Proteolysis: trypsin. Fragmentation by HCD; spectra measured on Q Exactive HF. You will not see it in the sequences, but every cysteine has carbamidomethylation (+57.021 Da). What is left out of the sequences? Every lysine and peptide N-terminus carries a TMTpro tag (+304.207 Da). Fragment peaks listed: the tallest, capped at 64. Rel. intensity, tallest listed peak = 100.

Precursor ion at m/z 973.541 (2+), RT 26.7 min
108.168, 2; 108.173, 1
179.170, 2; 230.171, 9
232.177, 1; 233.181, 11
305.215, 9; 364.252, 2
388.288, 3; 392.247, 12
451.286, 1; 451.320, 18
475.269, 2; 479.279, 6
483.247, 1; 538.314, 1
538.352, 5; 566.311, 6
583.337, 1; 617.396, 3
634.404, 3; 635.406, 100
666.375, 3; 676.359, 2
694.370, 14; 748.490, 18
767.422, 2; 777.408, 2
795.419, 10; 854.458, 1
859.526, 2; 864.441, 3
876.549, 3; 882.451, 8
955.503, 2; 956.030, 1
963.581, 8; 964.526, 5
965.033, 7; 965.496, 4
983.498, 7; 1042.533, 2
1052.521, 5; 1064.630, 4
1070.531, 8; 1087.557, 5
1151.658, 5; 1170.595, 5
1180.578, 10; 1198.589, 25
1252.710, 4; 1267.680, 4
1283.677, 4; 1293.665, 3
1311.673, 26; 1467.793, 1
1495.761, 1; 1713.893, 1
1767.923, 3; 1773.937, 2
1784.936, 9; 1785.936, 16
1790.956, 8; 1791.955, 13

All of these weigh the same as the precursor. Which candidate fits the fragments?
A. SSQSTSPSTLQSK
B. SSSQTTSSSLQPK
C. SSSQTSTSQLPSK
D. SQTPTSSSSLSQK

C, SSSQTSTSQLPSK. Matched b and y ions stand at 12 for A, 14 for B, 21 for C and 3 for D.

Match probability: 0.99
Peak labels:
ion	m/z
intact tag	305.22
a1	364.25
b1	392.25
a2	451.29
y1	451.32
b2	479.28
a3	538.31
y2	538.35
b3	566.31
y3-H2O	617.40
y3	635.41
a4	666.38
b4-H2O	676.36
b4	694.37
y4	748.49
a5	767.42
b5-H2O	777.41
b5	795.42
a6	854.46
y5-NH3	859.53
b6-H2O	864.44
y5	876.55
b6	882.45
a7	955.50
y6	963.58
p-H2O++	964.53
p-NH3++	965.03
b7-H2O	965.50
b7	983.50
a8	1042.53
b8-H2O	1052.52
y7	1064.63
b8	1070.53
y8	1151.66
a9	1170.60
b9-H2O	1180.58
b9	1198.59
y9	1252.71
a10	1283.68
b10-H2O	1293.67
b10	1311.67
y11	1467.79
b12	1495.76